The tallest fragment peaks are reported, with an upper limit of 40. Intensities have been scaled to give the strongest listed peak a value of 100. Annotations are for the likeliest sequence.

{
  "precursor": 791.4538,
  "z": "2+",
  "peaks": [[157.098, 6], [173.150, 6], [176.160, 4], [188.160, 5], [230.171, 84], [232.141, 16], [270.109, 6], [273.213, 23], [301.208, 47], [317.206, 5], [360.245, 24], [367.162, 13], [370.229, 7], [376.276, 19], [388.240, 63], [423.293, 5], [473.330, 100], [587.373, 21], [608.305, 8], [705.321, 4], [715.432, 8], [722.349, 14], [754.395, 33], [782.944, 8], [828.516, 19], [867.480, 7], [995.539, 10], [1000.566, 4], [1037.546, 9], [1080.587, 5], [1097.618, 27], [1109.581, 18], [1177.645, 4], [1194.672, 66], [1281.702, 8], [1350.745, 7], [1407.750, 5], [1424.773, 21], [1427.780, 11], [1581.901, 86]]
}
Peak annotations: 376.28 = y1 +K[TMT6plex], 473.33 = y2 +P, 587.37 = y3 +N, 715.43 = y4 +Q, 828.52 = y5 +L, 1000.57 = y7 +GD, 1097.62 = y8 +P, 1194.67 = y9 +P, 1281.70 = y10 +S, 301.21 = b1 +[TMT6plex]-A, 388.24 = b2 +S, 754.40 = b6, 867.48 = b7 +L, 995.54 = b8 +Q, 1109.58 = b9 +N, 1080.59 = y8-NH3, 1177.65 = y9-NH3, 370.23 = b2-H2O, 273.21 = a1, 360.25 = a2, 782.94 = parent-NH3^2, 1581.90 = parent, 270.11 = int PGD, 367.16 = int PPGD, 608.31 = int PPGDLQ, 230.17 = cleaved tag
Peptide matches:
1. [TMT6plex]-ASPPGDLQNPK[TMT6plex]	99%
PTMs: a TMT 6/10/11-plex tag on the N-terminus and a TMT 6/10/11-plex tag on K11 | Formula: C64[13C]8H118N16[15N]2O21 | Mass error: +0.2 ppm | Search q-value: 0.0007 | Species: Homo sapiens | Stretches of unproven order: G5-D6

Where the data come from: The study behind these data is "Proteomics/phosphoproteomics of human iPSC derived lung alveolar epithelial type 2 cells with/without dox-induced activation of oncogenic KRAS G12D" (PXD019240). The sample under study is from Homo sapiens. Proteins were proteolysed with trypsin. Spectrometer: Q Exactive HF-X. Fragments with a clear isotope pattern were recalculated as singly charged ions.